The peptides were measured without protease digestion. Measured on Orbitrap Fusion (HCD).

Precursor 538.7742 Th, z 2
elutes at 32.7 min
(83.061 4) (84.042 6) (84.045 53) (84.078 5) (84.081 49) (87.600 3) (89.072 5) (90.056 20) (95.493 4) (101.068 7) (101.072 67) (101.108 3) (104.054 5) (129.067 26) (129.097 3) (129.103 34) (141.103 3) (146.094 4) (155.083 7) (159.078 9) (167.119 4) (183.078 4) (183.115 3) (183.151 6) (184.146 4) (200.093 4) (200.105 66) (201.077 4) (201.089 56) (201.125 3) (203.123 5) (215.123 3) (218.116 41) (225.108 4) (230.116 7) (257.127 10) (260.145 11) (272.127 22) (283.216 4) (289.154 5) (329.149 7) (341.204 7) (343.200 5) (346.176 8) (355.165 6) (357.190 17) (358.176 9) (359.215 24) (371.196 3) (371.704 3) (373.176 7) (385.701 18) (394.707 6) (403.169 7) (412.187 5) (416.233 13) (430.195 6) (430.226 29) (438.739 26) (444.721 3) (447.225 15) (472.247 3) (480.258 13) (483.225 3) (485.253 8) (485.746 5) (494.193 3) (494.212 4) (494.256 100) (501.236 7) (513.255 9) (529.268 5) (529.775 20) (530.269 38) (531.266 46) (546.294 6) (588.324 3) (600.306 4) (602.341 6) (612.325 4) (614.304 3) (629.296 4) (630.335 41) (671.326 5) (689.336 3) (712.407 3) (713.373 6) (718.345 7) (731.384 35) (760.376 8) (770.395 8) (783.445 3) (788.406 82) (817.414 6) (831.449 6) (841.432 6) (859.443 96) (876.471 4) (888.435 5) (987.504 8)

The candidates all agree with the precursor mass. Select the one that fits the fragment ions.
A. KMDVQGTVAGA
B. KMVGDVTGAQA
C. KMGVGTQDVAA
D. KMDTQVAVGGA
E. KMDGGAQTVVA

Choice B, KMVGDVTGAQA. Matches (b and y ions) = 9 for A, 20 for B, 7 for C, 5 for D and 8 for E.

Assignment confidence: 0.99
Ion assignments:
imm. Q-NH3 84.045
imm. K-NH3 84.081
y1 90.056
imm. Q 101.072
a1 101.108
imm. M 104.054
GA internal 129.067
TG internal 159.078
VT-H2O internal 183.115
y2-H2O 200.105
y2-NH3 201.089
VT internal 201.125
y2 218.116
TGA internal 230.116
GAQ internal 257.127
b2 260.145
y3-NH3 272.127
y3 289.154
y4-NH3 329.149
b3-H2O 341.204
y4 346.176
b7-H2O(2+) 357.190
TGAQ internal 358.176
b3 359.215
VGDV internal 371.196
GDVT internal 373.176
b8-H2O(2+) 385.701
b8(2+) 394.707
MVGD internal 403.169
b4 416.233
y5-NH3 430.195
b9(2+) 430.226
y5 447.225
b10-H2O(2+) 485.253
b10-NH3(2+) 485.746
b10(2+) 494.256
b5-H2O 513.255
y6-NH3 529.268
p-H2O(2+) 529.775
p-NH3(2+) 530.269
b5 531.266
y6 546.294
a6 602.341
b6-H2O 612.325
b6 630.335
b7-H2O 713.373
y8 718.345
b7 731.384
b8-H2O 770.395
b8 788.406
y9 817.414
a9 831.449
b9-H2O 841.432
b9 859.443
b10 987.504